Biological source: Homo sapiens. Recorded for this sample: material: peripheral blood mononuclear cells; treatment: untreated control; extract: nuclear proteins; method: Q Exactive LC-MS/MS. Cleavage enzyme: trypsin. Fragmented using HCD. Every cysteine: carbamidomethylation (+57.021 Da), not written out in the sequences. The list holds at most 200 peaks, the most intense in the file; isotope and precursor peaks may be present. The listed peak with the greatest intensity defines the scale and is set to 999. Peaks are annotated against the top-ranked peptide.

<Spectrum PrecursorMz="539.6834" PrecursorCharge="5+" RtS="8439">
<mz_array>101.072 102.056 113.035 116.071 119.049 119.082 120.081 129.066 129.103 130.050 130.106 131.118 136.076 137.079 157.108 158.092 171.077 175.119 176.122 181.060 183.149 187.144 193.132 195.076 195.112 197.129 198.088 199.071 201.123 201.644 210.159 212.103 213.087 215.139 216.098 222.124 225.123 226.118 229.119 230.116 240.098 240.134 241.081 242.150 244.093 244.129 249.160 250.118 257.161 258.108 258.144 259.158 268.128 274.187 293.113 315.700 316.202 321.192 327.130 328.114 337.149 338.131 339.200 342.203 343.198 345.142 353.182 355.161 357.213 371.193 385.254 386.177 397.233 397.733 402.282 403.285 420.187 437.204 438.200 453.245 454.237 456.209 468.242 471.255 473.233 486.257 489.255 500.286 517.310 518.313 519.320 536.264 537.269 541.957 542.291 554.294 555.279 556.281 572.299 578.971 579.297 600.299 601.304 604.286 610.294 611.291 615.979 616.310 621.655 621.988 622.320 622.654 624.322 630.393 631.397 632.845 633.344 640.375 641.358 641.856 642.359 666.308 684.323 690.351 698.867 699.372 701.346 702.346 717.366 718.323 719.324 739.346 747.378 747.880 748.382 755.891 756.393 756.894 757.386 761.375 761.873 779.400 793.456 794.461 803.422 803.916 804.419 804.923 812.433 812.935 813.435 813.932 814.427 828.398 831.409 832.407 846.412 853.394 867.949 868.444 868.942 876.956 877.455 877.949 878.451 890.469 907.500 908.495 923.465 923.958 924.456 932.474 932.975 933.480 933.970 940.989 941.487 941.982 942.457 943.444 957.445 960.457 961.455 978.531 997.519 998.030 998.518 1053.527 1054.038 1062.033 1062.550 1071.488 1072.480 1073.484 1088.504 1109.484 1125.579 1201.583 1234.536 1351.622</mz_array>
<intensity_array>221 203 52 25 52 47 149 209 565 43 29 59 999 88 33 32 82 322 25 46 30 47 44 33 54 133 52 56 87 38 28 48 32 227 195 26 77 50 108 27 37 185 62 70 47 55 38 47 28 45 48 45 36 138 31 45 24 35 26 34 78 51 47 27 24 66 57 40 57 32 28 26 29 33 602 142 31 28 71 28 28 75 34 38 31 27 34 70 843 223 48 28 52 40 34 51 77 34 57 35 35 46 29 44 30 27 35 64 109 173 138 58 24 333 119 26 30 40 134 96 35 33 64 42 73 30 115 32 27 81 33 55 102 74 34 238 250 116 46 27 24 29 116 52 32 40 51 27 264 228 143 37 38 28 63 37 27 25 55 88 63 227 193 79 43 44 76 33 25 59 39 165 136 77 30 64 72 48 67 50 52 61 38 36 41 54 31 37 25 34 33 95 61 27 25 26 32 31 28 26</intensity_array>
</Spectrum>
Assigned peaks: y1 +R 175.12, y2 +V 274.19, y3 +K 402.28, y3++ 201.64, y4 +D 517.31, y4++ 259.16, y5 +I 630.39, y5++ 315.70, y6 +Y 793.46, y6++ 397.23, y7 +N 907.50, y8 +A 978.53, y10++ +RF 641.36, y11++ +D 698.87, y12++ +N 755.89, y13++ +L 812.43, y13+++ 541.96, y14++ +E 876.96, y15++ +Q 940.99, y16++ +L 997.52, b2 +TN 216.10, b3 +E 345.14, b4 +K 473.23, b5 +V 572.30, b6 +E 701.35, b9++ +LQE 536.26, y1-H2O 157.11, y1-NH3 158.09, y2-NH3 257.16, y3-NH3 385.25, y3-NH3++ 193.13, y4-NH3 500.29, y7-NH3 890.47, y10-NH3++ 632.85, y11-NH3++ 690.35, y12-NH3++ 747.38, y13-H2O++ 803.42, y13-NH3++ 803.92, y14-H2O++ 867.95, y14-NH3++ 868.44, y15-NH3++ 932.47, b2-H2O 198.09, b2-NH3 199.07, b3-H2O 327.13, b3-NH3 328.11, b4-NH3 456.21, b5-H2O 554.29, b5-NH3 555.28, b6-NH3 684.32, b9-H2O 1053.53, b16-H2O++ 942.46, int VE-CO 201.12, int VE 229.12, int QE-CO 230.12, int QE-H2O 240.10, int EK-H2O 240.13, int LQ 242.15, int NE 244.09, int DK 244.13, int QE 258.11, int EK 258.14, int EKV-H2O 339.20, int VEL 342.20, int DKV 343.20, int ELQ-H2O 353.18, int EKV 357.21, int ELQ 371.19, int NDR 386.18, int NEKV 471.26, int EKVE 486.26, int RFAN 489.26, immonium Q 101.07, immonium E 102.06, immonium F 120.08, immonium Y 136.08, immonium Y isotope 137.08, y1 isotope 176.12, y5++ isotope 316.20, y3 isotope 403.29, y4 isotope 518.31, y4 2nd isotope 519.32, y13+++ isotope 542.29, b5-NH3 isotope 556.28, y5 isotope 631.40, y10-NH3++ isotope 633.34, y10++ isotope 641.86, y10++ 2nd isotope 642.36, y11++ isotope 699.37, b6 isotope 702.35, y12-NH3++ isotope 747.88, y12-NH3++ 2nd isotope 748.38, y12++ isotope 756.39, y12++ 2nd isotope 756.89, y6 isotope 794.46, y13-NH3++ isotope 804.42, y13-NH3++ 2nd isotope 804.92, y13++ isotope 812.94, y13++ 2nd isotope 813.44, y13++ 3rd isotope 813.93, y14-NH3++ isotope 868.94, y14++ isotope 877.46, y14++ 2nd isotope 877.95, y14++ 3rd isotope 878.45, y15-NH3++ isotope 932.98, y15-NH3++ 2nd isotope 933.48, y15++ isotope 941.49, y15++ 2nd isotope 941.98
Rank 1: TNEKVELQELNDRFANYIDKVR (confidence 0.99)
Elemental formula: C117H188N34O39
Share of listed intensity explained: 68%
Cleavages seen: 19 of 21